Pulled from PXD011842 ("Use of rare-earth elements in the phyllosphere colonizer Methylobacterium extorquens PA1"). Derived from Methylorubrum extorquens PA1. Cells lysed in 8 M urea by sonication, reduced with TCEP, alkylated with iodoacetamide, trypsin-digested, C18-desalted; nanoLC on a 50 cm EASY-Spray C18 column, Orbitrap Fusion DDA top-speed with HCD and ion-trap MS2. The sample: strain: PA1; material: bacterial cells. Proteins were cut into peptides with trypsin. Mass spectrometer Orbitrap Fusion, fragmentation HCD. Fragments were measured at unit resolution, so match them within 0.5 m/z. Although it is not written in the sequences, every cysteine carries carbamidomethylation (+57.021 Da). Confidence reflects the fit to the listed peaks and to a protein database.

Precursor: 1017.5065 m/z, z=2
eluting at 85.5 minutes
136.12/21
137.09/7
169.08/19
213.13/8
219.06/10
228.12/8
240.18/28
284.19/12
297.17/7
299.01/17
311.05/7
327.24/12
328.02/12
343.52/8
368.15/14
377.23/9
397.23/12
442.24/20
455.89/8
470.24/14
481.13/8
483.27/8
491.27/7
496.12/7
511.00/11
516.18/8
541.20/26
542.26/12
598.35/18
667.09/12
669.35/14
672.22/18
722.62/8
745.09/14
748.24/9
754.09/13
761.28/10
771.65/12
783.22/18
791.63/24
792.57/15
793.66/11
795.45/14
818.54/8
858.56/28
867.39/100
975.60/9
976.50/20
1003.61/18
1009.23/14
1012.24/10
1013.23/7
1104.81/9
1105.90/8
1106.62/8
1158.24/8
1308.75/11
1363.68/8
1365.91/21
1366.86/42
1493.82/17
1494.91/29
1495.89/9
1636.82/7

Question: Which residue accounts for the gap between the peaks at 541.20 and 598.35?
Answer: Measured gap 57.15 versus residue mass 57.02: a match to glycine (G).

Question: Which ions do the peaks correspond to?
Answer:
- b2-H2O+, 169.08
- b3-H2O+, 284.19
- y3+, 377.23
- a5+, 442.24
- b5+, 470.24
- b6+, 541.20
- b6+ 13C, 542.26
- b7+, 598.35
- b8+, 669.35
- b10+ or y16++, 783.22
- y7+, 791.63
- y7+ 13C, 792.57
- y17++, 818.54
- y18++, 867.39
- y9+, 975.60
- y10+, 1104.81
- y12+, 1308.75
- y13+, 1365.91
- y15+, 1493.82

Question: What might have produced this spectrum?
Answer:
1) VSDPAAGAGGFEALTAELTEK (very high, 99%)

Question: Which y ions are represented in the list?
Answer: y3, y7, y9, y10, y12, y13, y15, y17 and y18.

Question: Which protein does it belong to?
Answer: Methylmalonyl-CoA beta subunit (mcmB, A0A2N9ARV5), residues 385 to 405 (shared; other genes: 1).